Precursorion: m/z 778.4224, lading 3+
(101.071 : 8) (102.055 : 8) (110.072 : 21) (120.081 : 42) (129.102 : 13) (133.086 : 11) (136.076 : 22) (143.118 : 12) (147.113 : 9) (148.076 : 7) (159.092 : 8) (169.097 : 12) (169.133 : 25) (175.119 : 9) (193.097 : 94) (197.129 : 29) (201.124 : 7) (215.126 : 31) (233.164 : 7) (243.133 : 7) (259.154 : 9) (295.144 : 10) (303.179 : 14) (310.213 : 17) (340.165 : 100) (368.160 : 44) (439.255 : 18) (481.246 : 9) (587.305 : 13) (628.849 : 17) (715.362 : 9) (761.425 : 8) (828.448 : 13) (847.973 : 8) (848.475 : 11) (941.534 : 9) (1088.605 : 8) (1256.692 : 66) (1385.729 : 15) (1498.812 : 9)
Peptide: (cam)-YFLGTPVLEPAFIIQHFAGR [0.70]
Precursor neutral mass: 2332.245 Da
Peak assignments: imm(Q) (101.07), imm(E) (102.06), imm(H) (110.07), imm(F) (120.08), imm(Y) (136.08), internal PA (169.10), internal PV-CO (169.13), y1 (175.12), a1 (193.10), internal PV (197.13), internal LE (243.13), y3 (303.18), internal PVL (310.21), a2 (340.17), b2 (368.16), internal PVLE (439.26), b3 (481.25), y5 (587.31), y11++ (628.85), y6 (715.36), y7 (828.45), y15++ (847.97), y15++ isotope (848.48), y8 (941.53), y9 (1088.61), y11 (1256.69), y12 (1385.73), y13 (1498.81)

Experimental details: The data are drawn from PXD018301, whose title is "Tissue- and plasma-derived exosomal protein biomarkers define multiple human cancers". The study covers Homo sapiens and Mus musculus. Sample details: strain: 4T1 (breast cancer cell line); material: exosomes from cell culture supernatant; extract: sequential ultracentrifugation, tryptic digest. Digestion was done with trypsin. Peptide fragmentation: HCD.